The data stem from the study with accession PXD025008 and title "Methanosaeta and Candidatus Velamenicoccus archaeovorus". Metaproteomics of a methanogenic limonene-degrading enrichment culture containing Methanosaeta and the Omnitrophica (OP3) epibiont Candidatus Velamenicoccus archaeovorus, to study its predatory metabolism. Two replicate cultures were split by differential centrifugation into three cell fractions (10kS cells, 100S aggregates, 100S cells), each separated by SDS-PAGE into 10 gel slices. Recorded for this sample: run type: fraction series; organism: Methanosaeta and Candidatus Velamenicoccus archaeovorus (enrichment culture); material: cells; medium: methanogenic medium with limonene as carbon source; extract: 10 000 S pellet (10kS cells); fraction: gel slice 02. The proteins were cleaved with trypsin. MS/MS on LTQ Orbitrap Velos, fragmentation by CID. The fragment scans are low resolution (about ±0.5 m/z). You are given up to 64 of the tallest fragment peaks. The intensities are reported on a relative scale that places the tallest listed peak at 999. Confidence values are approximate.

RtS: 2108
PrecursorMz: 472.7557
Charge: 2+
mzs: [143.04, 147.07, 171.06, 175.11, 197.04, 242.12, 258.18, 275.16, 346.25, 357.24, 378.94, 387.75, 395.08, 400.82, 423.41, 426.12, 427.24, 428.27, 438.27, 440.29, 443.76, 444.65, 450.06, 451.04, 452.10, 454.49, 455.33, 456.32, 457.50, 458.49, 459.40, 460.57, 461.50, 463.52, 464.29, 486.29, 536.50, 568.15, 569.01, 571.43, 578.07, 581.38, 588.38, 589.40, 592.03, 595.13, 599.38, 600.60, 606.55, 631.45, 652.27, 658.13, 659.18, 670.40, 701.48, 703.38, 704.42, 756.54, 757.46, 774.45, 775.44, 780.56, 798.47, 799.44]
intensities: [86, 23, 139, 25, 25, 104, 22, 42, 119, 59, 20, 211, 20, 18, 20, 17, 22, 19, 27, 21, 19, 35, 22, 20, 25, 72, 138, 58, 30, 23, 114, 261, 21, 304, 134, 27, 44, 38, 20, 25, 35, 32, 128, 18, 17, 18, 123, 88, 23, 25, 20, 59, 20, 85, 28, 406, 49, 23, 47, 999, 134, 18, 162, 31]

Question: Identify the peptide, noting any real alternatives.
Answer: GLADELAQK (confidence 99%)

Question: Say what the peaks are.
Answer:
ion	m/z
a2	143.04
y1	147.07
b2	171.06
b3	242.12
y2-NH3	258.18
y2	275.16
y3	346.25
b4	357.24
y7^2	387.75
y4	459.40
prec-H2O^2	463.52
b5	486.29
b6-H2O	581.38
y5	588.38
y5 M+1	589.40
b6	599.38
b7	670.40
y6	703.38
y6 M+1	704.42
y7-NH3	757.46
y7	774.45
y7 M+1	775.44
b8	798.47
b8 M+1	799.44